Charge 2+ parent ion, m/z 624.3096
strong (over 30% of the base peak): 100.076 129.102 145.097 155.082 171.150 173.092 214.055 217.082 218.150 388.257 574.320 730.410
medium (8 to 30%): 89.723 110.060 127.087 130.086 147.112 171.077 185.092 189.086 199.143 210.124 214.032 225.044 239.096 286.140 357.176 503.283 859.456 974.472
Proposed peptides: {"ATTDEGVADAVAK": "99%"}
PTMs: none | Monoisotopic mass: 1246.6041 Da | Intensity explained: 68% | Bonds covered: 9 of 12
Labelled peaks: 147.112: y1 +K, 218.150: y2 +A, 388.257: y4 +AV, 503.283: y5 +D, 574.320: y6 +A, 730.410: y8 +GV, 859.456: y9 +E, 974.472: y10 +D, 173.092: b2 +AT, 129.102: y1-H2O, 130.086: y1-NH3, 155.082: b2-H2O, 145.097: a2, 189.086: internal TD-CO, 217.082: internal TD, 286.140: internal EGV, 357.176: internal EGVA

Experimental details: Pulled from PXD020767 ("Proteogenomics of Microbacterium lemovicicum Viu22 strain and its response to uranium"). Material from Microbacterium sp. LEw-1055 was analysed. Experimental condition: strain: Viu22. The protein sample was treated with trypsin for digestion. What were the spectra measured on? Q Exactive HF.